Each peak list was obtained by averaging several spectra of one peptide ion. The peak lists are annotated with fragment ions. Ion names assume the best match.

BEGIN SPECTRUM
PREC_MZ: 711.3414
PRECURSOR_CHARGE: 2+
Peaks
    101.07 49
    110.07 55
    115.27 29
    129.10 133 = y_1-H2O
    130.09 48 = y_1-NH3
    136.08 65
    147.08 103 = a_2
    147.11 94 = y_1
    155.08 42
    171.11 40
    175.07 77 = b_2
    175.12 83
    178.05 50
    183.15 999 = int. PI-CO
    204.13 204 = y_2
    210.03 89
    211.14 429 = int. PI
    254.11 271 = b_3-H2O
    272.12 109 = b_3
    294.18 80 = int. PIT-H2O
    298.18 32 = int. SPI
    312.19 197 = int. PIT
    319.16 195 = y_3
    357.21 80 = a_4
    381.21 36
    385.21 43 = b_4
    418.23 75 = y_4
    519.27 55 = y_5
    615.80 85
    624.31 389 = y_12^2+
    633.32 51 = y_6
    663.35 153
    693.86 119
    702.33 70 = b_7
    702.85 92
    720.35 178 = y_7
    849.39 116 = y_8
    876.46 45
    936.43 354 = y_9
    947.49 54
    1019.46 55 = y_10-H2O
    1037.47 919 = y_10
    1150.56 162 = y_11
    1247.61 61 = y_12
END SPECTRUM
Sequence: SSPITSESNTVDGK (0.99)
Modified residues: none | Theoretical neutral mass: 1420.6682 Da | Intensity explained: 84% | Protein: Colicin I receptor (cirA, P17315) | Protein positions: 307-320 | Organism: Escherichia coli | Residues whose order the peaks leave open: none

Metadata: Biological source: Escherichia coli. The experiment used HCD for fragmentation.